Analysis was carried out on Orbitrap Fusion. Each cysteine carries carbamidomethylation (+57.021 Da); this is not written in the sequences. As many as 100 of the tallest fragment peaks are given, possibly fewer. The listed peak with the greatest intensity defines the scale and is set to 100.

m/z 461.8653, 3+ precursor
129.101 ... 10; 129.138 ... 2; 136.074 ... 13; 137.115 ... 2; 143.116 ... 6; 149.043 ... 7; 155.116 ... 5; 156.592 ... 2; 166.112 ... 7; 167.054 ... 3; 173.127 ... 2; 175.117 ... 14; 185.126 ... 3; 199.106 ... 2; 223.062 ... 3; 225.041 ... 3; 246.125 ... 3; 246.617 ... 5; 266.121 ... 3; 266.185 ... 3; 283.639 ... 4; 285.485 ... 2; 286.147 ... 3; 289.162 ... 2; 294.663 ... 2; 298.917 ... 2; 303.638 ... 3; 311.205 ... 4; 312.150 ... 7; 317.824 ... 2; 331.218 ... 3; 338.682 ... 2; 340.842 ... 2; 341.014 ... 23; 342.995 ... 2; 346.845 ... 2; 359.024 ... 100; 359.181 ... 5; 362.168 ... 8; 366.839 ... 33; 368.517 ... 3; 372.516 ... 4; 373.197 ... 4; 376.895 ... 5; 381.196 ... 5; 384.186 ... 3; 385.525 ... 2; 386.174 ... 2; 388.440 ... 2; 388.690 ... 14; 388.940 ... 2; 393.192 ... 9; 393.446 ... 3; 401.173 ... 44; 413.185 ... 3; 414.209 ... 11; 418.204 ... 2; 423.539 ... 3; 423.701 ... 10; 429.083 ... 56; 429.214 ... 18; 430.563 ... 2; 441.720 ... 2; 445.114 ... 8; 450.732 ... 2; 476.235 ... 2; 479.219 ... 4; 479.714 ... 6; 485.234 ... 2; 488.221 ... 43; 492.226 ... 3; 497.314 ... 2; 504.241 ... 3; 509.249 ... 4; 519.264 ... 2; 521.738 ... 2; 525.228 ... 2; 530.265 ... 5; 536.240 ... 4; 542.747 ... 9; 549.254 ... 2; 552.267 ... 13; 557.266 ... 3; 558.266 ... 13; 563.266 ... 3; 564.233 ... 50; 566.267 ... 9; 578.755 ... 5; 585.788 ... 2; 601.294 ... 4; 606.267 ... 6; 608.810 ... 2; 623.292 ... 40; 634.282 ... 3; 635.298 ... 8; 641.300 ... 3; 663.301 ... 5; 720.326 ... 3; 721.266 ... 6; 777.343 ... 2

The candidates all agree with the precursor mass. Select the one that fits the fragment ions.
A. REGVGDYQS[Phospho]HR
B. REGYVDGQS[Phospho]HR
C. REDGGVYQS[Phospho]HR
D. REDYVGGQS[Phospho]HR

REDYVGGQS[Phospho]HR, candidate D. b and y ions matched: 4 for A, 5 for B, 6 for C and 9 for D.

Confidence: confident
Peak assignments: 564.233 is b4+, 401.173 is b3+, 623.292 is y6-H3PO4+, 175.117 is y1+, 136.074 is Y immonium, 566.267 is y5-H3PO4+, 635.298 is a5+, 312.150 is y6-H3PO4++, 721.266 is y6+, 663.301 is b5+, 381.196 is y3-H3PO4+, 283.639 is y5-H3PO4++, 536.240 is a4+, 509.249 is y4-H3PO4+, 286.147 is b2+, 720.326 is b6+, 156.592 is y2++, 777.343 is b7+